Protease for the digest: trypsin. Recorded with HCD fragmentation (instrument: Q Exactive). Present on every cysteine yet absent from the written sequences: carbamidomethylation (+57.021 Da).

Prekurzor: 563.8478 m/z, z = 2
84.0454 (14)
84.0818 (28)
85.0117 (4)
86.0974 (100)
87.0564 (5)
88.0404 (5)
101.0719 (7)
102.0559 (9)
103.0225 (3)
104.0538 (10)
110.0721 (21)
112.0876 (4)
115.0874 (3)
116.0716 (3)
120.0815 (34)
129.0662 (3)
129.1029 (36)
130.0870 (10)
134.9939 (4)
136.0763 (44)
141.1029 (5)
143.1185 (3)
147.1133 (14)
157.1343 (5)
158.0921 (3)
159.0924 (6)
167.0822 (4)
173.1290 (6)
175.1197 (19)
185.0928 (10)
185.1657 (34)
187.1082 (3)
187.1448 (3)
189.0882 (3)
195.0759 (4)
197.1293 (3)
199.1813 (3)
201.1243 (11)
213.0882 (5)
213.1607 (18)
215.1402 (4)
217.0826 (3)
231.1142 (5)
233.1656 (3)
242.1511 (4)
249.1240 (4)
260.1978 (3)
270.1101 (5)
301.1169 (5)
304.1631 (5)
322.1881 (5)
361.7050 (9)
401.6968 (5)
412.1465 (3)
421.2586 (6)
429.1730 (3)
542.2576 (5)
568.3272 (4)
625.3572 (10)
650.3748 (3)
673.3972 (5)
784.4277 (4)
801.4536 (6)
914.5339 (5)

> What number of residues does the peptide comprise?
Its length is 10 residues.

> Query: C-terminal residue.
Lysine, i.e. K.

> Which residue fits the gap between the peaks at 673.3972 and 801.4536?
The gap comes to 128.0564. The residue that fits is glutamine (Q), residue mass 128.0586.

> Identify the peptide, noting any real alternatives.
LVIQDNAIIK (prob. 99%)

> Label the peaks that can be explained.
84.0454 (imm Q-NH3) | 84.0818 (imm K-NH3) | 86.0974 (imm L/I) | 87.0564 (imm N) | 88.0404 (imm D) | 101.0719 (imm Q) | 129.1029 (y1-H2O) | 130.0870 (y1-NH3) | 147.1133 (y1) | 185.1657 (a2) | 213.1607 (b2) | 260.1978 (y2) | 301.1169 (int DNA) | 429.1730 (int QDNA) | 673.3972 (y6) | 784.4277 (y7-NH3) | 801.4536 (y7) | 914.5339 (y8)

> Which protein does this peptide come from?
SPOR domain-containing protein (KsCSTR_43070, Q1PX67, Kuenenia stuttgartiensis), residues 223 to 232 (not unique: other genes encoding it, 1).